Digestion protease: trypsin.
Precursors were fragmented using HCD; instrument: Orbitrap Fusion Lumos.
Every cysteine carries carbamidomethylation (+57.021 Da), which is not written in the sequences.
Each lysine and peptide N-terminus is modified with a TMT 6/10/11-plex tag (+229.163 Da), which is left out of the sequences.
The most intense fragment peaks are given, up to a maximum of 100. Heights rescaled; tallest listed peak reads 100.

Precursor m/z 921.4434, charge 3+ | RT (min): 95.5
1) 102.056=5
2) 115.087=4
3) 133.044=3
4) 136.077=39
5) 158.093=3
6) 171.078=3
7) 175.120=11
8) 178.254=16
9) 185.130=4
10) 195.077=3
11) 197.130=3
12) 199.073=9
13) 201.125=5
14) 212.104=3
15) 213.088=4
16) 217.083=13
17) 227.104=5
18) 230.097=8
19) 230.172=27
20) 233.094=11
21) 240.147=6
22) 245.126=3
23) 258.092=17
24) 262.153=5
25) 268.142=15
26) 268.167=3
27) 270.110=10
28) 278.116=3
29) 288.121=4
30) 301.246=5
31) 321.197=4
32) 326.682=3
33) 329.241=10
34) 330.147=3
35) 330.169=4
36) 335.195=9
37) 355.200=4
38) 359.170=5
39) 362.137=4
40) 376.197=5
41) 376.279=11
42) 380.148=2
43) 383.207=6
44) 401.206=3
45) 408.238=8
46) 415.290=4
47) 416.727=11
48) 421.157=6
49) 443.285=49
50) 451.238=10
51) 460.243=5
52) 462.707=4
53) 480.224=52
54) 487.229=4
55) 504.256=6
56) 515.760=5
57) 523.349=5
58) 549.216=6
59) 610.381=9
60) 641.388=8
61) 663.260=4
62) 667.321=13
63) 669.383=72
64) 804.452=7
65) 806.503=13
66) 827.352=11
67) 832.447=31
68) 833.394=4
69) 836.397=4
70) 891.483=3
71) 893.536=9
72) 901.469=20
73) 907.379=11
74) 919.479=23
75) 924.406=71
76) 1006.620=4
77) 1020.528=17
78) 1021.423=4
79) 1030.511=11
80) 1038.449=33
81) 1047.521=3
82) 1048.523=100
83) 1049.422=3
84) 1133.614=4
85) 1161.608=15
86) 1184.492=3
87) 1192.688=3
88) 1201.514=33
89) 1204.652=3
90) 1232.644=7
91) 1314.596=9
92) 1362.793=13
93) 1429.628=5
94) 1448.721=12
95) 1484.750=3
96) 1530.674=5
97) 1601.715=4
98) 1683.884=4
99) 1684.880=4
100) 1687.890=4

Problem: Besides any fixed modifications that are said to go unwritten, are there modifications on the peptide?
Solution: No, nothing to report.

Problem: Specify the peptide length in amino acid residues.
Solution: 21 residues.

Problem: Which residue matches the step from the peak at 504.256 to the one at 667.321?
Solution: The step is 163.065; tyrosine (Y) has residue mass 163.063 and matches it.

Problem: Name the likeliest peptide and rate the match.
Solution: VNPEYSEIATDIYNPCYQNSR
Confidence in the match: 0.99

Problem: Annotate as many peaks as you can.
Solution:
m/z 102.056: immonium E
m/z 133.044: immonium C(cam)
m/z 136.077: immonium Y
m/z 158.093: y1-NH3
m/z 175.120: y1
m/z 185.130: int. IA
m/z 199.073: int. SE-H2O
m/z 212.104: int. NP
m/z 217.083: int. SE
m/z 227.104: int. PE
m/z 230.097: int. PC-CO
m/z 230.172: intact tag
m/z 245.126: y2-NH3
m/z 258.092: int. PC
m/z 262.153: y2
m/z 270.110: int. ATD-H2O
m/z 278.116: int. YN
m/z 288.121: int. ATD
m/z 301.246: a1
m/z 329.241: b1
m/z 330.169: int. SEI
m/z 359.170: y3-NH3
m/z 362.137: int. EYS-H2O
m/z 376.197: y3
m/z 380.148: int. EYS
m/z 401.206: int. SEIA
m/z 415.290: a2
m/z 421.157: int. PCY
m/z 443.285: b2
m/z 462.707: y7 2+
m/z 487.229: y4-NH3
m/z 504.256: y4
m/z 549.216: int. PCYQ
m/z 641.388: a4
m/z 663.260: int. PCYQN
m/z 667.321: y5
m/z 669.383: b4
m/z 804.452: a5
m/z 827.352: y6
m/z 832.447: b5
m/z 891.483: a6
m/z 901.469: b6-H2O
m/z 907.379: y7-NH3
m/z 919.479: b6
m/z 924.406: y7
m/z 1020.528: a7
m/z 1021.423: y8-NH3
m/z 1030.511: b7-H2O
m/z 1038.449: y8
m/z 1048.523: b7
m/z 1133.614: a8
m/z 1161.608: b8
m/z 1184.492: y9-NH3
m/z 1201.514: y9
m/z 1204.652: a9
m/z 1232.644: b9
m/z 1314.596: y10
m/z 1429.628: y11
m/z 1448.721: b11
m/z 1530.674: y12
m/z 1601.715: y13